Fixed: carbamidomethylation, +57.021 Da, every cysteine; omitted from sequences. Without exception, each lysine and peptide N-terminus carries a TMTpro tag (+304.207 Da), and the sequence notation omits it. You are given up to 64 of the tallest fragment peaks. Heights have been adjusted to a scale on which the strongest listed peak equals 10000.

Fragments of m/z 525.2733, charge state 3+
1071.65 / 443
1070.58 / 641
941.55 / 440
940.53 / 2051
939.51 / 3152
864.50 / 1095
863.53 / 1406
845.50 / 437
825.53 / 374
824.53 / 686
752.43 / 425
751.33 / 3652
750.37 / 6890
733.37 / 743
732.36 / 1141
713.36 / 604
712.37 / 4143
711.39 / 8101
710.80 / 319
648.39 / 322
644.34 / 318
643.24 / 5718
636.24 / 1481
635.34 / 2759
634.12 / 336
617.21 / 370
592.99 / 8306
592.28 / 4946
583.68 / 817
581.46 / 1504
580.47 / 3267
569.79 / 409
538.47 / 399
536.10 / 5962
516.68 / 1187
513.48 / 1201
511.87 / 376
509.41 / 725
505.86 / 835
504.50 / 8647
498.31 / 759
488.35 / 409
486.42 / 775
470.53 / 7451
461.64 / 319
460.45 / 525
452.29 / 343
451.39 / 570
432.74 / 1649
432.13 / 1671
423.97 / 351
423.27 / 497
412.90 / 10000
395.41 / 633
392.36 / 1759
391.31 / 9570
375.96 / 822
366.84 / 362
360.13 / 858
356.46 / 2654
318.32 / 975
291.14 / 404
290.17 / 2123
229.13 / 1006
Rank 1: FGAMLDMLTDR
Probability correct: 99%
Calculated monoisotopic mass: 1572.7965 Da | Precursor mass error: +1.0 ppm | Intensity explained: 79% | Backbone bonds with an ion: 8 of 10 | Species: Mus musculus | Precursor neutral mass: 1572.798 Da
Matched peaks: y2 (290.17) | y3 (391.31) | y4 (504.50) | y5 (635.34) | y5++ (318.32) | y6 (750.37) | y6++ (375.96) | y7 (863.53) | y7++ (432.13) | b2 (509.41) | b3 (580.47) | b4 (711.39) | b4++ (356.46) | b5 (824.53) | b5++ (412.90) | b6 (939.51) | b6++ (470.53) | b7 (1070.58) | b7++ (536.10) | b8++ (592.28) | b9++ (643.24) | y6-H2O (732.36) | y7-H2O++ (423.27) | y3 M+1 (392.36) | b3 M+1 (581.46) | y5 M+1 (636.24) | b4 M+1 (712.37) | y6 M+1 (751.33) | b5 M+1 (825.53) | b6 M+1 (940.53) | b7 M+1 (1071.65)

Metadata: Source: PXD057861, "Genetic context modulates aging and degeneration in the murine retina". This one is from Mus musculus. Recorded for this sample: material: retina; mixed conditions: nine mouse strains at 4, 12 and 18 months, both sexes, plus pooled carrier channel. Protease: trypsin. Measured on Orbitrap Eclipse (CID). Fragment m/z values are accurate only to about 0.5.